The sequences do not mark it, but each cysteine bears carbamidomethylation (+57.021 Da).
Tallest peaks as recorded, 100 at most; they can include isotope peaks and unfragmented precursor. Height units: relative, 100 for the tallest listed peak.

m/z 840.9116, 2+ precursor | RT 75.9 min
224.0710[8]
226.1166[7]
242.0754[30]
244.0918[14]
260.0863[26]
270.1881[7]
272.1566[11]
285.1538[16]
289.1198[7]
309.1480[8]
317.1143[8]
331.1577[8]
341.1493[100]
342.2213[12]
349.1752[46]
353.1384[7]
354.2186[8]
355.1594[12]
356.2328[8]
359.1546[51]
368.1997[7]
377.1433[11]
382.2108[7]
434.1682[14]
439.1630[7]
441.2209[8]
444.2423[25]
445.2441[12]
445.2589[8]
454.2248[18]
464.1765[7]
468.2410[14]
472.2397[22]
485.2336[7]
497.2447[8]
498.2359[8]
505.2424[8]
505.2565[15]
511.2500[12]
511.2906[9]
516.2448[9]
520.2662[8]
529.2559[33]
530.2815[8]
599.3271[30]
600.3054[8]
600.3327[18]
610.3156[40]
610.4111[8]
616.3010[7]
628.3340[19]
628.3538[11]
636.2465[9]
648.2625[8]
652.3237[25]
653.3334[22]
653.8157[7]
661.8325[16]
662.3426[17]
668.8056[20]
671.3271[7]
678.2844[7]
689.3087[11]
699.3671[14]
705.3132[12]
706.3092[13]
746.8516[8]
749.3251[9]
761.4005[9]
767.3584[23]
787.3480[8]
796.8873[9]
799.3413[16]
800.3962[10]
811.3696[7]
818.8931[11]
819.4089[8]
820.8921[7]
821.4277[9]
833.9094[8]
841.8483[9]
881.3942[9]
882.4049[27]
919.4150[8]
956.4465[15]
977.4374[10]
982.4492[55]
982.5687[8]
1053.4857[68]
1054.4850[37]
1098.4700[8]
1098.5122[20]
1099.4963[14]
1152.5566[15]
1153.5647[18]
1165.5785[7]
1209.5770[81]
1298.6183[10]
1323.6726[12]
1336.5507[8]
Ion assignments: 341.1493 b4-H2O, 1209.5770 y12, 1053.4857 y10, 982.4492 y9, 359.1546 b4, 349.1752 y3, 610.3156 b7-H2O, 1054.4850 y10 13C, 529.2559 b6, 242.0754 b3-H2O, 260.0863 b3, 444.2423 a5, 652.3237 y6, 767.3584 y7, 472.2397 b5, 628.3340 b7, 600.3327 a7, 1153.5647 y11 13C, 454.2248 b5-H2O, 661.8325 y13++, 1152.5566 y11, 505.2565 y5, 434.1682 internal NDFG, 699.3671 b8, 511.2500 b6-H2O, 445.2441 a5 13C, 377.1433 internal NDF, 881.3942 y8, 331.1577 y3-H2O
Sequence: DGSVIGVATNDFGVDSK
How sure: 99%
Calculated monoisotopic mass: 1679.8002 Da; Intensity explained: 54%; Bonds covered: 11 of 16; From protein: Probable electron transfer flavoprotein-ubiquinone oxidoreductase, mitochondrial (SPAC20G8.04c, P87111); Position in protein: 228-244

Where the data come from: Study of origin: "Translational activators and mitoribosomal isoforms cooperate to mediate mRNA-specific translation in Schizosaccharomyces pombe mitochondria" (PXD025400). The sample was sourced from Schizosaccharomyces pombe 927. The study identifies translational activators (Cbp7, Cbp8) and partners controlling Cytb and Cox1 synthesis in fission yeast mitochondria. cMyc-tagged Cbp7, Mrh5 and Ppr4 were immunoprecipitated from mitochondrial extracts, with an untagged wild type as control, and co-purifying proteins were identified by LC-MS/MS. Anti-cMyc immunoprecipitation from mitochondria (Mg2+), short SDS-PAGE migration, Coomassie staining, in-gel trypsin digestion; nanoElute C18 Aurora column 100 min gradient, timsTOF Pro PASEF DDA, m/z 100-1700. Experimental condition: material: mitochondria; extract: anti-cMyc immunoprecipitate. Protein cleavage by trypsin. The spectra were recorded on timsTOF Pro.